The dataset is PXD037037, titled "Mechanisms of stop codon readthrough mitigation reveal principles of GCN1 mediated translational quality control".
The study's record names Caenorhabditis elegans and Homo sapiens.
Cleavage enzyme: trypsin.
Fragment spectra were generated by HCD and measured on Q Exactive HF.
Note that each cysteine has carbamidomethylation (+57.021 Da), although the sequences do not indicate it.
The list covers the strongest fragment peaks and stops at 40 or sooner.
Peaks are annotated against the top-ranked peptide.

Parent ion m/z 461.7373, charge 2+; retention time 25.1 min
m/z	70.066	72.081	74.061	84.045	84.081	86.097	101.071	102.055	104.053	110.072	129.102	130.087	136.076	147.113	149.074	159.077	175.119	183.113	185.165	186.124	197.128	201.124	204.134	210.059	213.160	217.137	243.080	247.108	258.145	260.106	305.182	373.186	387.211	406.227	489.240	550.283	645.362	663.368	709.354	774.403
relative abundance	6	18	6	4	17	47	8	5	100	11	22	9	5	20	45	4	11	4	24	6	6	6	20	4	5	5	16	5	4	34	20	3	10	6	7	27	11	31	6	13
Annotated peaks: 147.113 (y1 +K), 204.134 (y2 +G), 305.182 (y3 +T), 406.227 (y4 +T), 550.283 (y6 +SG), 663.368 (y7 +L), 260.106 (b2 +MQ), 129.102 (y1-18), 130.087 (y1-17), 186.124 (y2-18), 645.362 (y7-18), 774.403 (y8-17), 387.211 (y8-18^2+), 243.080 (b2-17), 159.077 (int(GT)), 183.113 (int(LS-18)), 201.124 (int(LS)), 258.145 (int(LSG)), 74.061 (Imm-T), 84.045 (Imm-Q-17), 84.081 (Imm-K-17), 86.097 (Imm-L/I), 101.071 (Imm-Q), 104.053 (Imm-M)
Putative peptide: MQLSGTTGK (firm, 99%)
Precursor mass error: +1.2 ppm
Matched intensity: 73%
Bonds covered: 6 of 8
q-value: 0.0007
Organism: Caenorhabditis elegans
Precursor neutral mass: 921.460 Da